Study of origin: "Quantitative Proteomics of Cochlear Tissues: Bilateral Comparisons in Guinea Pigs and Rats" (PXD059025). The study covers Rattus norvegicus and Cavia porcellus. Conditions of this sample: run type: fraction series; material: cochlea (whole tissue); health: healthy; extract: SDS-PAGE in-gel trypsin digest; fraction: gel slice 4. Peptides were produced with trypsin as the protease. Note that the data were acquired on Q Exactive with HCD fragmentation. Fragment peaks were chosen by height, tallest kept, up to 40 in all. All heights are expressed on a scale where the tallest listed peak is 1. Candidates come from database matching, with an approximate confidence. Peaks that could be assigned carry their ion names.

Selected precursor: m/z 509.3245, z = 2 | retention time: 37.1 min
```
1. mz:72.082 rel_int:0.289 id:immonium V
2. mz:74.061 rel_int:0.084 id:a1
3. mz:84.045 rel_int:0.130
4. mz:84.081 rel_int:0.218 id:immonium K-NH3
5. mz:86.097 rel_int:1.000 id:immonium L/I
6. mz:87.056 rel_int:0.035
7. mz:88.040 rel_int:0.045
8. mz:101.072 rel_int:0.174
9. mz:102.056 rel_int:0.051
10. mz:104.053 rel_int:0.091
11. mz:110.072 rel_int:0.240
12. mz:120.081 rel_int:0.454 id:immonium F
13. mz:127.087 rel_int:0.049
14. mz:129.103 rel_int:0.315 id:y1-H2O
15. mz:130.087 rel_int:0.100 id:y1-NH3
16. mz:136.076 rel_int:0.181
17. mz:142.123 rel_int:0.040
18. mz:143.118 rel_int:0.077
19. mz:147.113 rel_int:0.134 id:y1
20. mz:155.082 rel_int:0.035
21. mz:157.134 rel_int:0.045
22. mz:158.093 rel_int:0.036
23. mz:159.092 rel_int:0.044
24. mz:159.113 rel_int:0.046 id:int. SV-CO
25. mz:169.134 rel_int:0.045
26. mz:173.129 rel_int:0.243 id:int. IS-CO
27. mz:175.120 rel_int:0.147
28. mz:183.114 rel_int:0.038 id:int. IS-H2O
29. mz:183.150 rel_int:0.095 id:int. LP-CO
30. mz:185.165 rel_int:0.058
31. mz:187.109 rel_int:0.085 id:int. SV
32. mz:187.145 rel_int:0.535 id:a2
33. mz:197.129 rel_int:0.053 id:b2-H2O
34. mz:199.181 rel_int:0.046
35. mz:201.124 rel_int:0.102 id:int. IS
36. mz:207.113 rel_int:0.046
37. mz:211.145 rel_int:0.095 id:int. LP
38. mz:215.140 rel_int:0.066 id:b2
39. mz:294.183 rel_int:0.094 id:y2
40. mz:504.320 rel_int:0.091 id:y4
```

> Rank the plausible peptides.
#1 TISVLPIFK - high, 95%

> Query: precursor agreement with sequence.
Compared with the calculated m/z (509.3208), the error amounts to +7.3 ppm.

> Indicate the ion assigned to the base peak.
Peak m/z 86.097 -> immonium L/I: the immonium ion of leucine or isoleucine.

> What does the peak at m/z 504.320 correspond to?
m/z 504.320 is y4: the last 4 residues (PIFK), charge 1+.